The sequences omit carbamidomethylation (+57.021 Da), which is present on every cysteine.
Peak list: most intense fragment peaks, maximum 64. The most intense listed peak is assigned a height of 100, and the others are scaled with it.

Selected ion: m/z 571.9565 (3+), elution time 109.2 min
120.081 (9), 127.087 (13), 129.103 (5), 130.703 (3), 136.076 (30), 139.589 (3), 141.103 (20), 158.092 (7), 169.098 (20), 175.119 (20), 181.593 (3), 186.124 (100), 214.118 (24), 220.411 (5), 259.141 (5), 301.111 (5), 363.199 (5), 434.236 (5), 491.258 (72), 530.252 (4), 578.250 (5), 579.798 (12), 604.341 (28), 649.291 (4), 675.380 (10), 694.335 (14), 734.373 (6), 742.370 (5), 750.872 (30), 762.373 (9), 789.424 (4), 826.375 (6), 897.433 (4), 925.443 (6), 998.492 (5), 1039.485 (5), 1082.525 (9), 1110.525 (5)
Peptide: NVINDAIYNALGASTR plus a sodium ion in place of a proton (+21.982 Da), site not determined
Probability: 90%
Measured neutral mass: 1712.848 Da
Matched peaks: a2 = 186.124, y5 = 491.258, immonium Y = 136.076, y14^2 = 750.872, y6 = 604.341, b2 = 214.118, y1 = 175.119, y13^2 = 694.335, y7 = 675.380, a10 = 1082.525, b7 = 762.373, y1-17 = 158.092, b8 = 925.443, b9 = 1039.485, y3 = 363.199, b5 = 578.250, y4 = 434.236, y2-17 = 259.141, b10 = 1110.525, y14-17^2 = 742.370, y8 = 789.424, b6 = 649.291

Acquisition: A chain-elongating enrichment culture dominated by Clostridium kluyveri was grown in batch bioreactors with ethanol as the only substrate (or with added acetate or butyrate) to test whether the catabolic stoichiometry shifts, for example to direct ethanol-to-hexanoate conversion. Whole-cell shotgun proteomics compared biomass from the inoculum with samples taken at the start of later metabolic phases of the ethanol-only batch, each injected in technical replicate. Sample details: organism: Clostridium kluyveri-dominated enrichment culture; material: cell pellet; medium: mineral medium. The peptides result from digestion with trypsin. These are HCD spectra acquired on Q Exactive.